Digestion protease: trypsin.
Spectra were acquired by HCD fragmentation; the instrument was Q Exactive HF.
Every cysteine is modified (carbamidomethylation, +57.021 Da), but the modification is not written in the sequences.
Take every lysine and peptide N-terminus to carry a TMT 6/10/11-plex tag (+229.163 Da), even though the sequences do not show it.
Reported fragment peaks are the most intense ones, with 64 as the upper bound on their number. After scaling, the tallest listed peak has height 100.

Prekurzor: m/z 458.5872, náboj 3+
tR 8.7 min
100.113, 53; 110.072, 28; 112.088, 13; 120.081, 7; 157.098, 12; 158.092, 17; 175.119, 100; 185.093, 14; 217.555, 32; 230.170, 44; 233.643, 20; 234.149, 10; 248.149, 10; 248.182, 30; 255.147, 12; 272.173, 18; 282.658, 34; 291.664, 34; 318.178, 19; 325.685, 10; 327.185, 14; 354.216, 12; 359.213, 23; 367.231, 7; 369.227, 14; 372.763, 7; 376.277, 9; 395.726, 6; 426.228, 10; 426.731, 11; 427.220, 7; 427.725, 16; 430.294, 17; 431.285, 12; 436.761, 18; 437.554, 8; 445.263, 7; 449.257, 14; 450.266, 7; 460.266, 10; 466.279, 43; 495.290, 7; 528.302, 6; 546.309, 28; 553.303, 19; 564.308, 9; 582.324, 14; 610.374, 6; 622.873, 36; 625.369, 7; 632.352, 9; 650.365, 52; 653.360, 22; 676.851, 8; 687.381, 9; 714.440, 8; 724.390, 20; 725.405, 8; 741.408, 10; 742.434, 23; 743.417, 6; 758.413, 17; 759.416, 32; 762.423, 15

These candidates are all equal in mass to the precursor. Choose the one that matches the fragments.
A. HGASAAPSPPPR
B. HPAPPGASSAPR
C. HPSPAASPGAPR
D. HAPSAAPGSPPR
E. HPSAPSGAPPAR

A
Matched b and y ions stand at 16 for A, 3 for B, 4 for C, 4 for D and 2 for E.

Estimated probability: 99%
Identified fragments: 110.072 [H immonium], 112.088 [R-NH3 immonium], 157.098 [PS-CO internal], 158.092 [y1-NH3], 175.119 [y1], 185.093 [PS internal], 230.170 [cleaved tag], 233.643 [y4^2], 248.149 [b3^2], 255.147 [y2-NH3], 272.173 [y2], 282.658 [b4-H2O^2], 291.664 [b4^2], 318.178 [b5-H2O^2], 325.685 [y6^2], 327.185 [b5^2], 367.231 [b1], 369.227 [y3], 449.257 [y4-NH3], 466.279 [y4], 495.290 [b3], 553.303 [y5], 564.308 [b4-H2O], 582.324 [b4], 625.369 [a5], 632.352 [y6-H2O], 650.365 [y6], 653.360 [b5], 687.381 [parent^2], 724.390 [b6]